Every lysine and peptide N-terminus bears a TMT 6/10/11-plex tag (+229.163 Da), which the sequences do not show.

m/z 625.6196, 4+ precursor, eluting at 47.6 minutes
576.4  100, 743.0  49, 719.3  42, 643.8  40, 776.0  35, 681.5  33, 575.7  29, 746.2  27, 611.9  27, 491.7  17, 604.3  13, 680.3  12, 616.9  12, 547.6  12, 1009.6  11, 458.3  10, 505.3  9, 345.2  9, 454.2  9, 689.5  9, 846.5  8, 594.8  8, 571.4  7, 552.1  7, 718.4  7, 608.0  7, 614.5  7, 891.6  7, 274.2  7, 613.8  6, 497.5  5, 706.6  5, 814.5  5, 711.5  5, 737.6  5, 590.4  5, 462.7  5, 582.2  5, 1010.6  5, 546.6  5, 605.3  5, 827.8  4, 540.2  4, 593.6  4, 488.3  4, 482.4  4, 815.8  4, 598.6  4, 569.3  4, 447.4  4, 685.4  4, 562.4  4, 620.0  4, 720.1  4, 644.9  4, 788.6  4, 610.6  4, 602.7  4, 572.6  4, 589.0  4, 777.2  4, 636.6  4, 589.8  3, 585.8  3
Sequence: KVAIDASM(+15.99)SIYQFLIAVR 0.99
PTMs: oxidation on M8 | Formula: C109[13C]8H193N25[15N]2O30S | Calculated mass: 2498.4336 Da | Mass error: +6.3 ppm | Backbone bonds with an ion: 8 of 17 | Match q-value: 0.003 | Protein: Flap endonuclease 1 (FEN1, P39748) | Position in protein: 30-47 | Species: Homo sapiens | Neutral mass: 2498.449 Da | Stretches of unproven order: K1-S9, V17-R18
Identified fragments:
* 274.2 = y2 +VR
* 345.2 = y3 +A
* 458.3 = y4 +I
* 571.4 = y5 +L
* 718.4 = y6 +F
* 846.5 = y7 +Q
* 1009.6 = y8 +Y
* 505.3 = y8++
* 689.5 = b9++
* 746.2 = b10++ +I
* 891.6 = b12++ +YQ
* 680.3 = b9-H2O++
* 572.6 = y5 isotope
* 1010.6 = y8 isotope

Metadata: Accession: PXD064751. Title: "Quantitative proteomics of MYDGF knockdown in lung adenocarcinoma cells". The biological material was derived from Homo sapiens. Proteolytic enzyme: trypsin. The instrument in this experiment was Orbitrap Fusion Lumos; ions were fragmented by CID. Low-resolution MS/MS; allow 0.5 m/z on fragment masses.